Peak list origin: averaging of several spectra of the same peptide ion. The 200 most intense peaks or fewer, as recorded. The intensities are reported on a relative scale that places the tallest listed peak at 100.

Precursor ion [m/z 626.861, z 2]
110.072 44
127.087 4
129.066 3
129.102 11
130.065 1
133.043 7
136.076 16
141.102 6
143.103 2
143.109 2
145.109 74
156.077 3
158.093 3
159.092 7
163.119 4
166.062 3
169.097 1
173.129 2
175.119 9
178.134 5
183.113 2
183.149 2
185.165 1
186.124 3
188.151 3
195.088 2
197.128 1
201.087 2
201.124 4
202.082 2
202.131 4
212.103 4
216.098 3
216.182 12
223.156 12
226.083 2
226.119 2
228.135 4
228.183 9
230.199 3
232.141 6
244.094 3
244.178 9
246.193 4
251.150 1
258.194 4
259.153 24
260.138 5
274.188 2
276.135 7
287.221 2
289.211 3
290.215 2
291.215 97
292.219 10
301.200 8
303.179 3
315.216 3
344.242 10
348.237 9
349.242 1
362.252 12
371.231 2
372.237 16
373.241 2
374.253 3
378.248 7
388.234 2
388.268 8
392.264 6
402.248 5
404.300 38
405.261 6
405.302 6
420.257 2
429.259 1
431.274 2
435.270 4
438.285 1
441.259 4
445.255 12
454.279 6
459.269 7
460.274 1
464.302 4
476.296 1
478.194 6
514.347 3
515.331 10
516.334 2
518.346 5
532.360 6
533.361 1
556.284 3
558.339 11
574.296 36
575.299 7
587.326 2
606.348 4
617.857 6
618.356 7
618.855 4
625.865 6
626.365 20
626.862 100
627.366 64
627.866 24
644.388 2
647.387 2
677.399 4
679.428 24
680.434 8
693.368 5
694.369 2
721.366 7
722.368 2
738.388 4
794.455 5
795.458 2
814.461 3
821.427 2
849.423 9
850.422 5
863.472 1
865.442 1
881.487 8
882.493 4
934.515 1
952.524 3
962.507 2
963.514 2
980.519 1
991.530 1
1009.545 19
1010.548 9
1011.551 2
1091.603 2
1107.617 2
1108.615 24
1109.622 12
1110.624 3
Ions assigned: 626.86 [p^2], 291.22 [y1], 145.11 [cleaved tag], 627.37 [p^2+i], 404.30 [y2], 574.30 [b5], 627.87 [p^2+2i], 679.43 [y4], 1009.55 [y8], 372.24 [b3], 216.18 [a1], 292.22 [y1+i], 515.33 [y3-NH3], 344.24 [a3], 849.42 [b7], 244.18 [b1], 1010.55 [y8+i], 881.49 [y6], 680.43 [y4+i], 301.20 [b2], 575.30 [b5+i], 721.37 [b6], 459.27 [b4], 618.36 [p-H2O^2+i], 276.14 [FQ internal], 532.36 [y3], 617.86 [p-H2O^2], 405.30 [y2+i], 478.19 [SDFQ internal], 693.37 [a6], 850.42 [b7+i], 794.46 [y5], 882.49 [y6+i], 618.86 [p-H2O^2+2i], 216.10 [GAS internal], 514.35 [y3-H2O], 952.52 [y7], 129.07 [GA internal], 556.28 [b5-H2O], 516.33 [y3-NH3+i], 963.51 [b8+i], 962.51 [b8], 722.37 [b6+i], 373.24 [b3+i], 821.43 [a7], 274.19 [y1-NH3], 795.46 [y5+i], 1011.55 [y8+2i], 431.27 [a4], 694.37 [a6+i], 533.36 [y3+i], 991.53 [y8-H2O], 863.47 [y6-H2O], 934.52 [y7-H2O], 460.27 [b4+i]
Hits:
  (itraq4)-VGASDFQLK(itraq4) (very high, 99%)
PTMs: an iTRAQ 4-plex tag on the N-terminus and an iTRAQ 4-plex tag on K9
Molecular formula: C51[13C]6H93N13[15N]2O16
Bonds covered: 8 of 8

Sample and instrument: Material from Plasmodium falciparum was analysed. Fragmentation by HCD.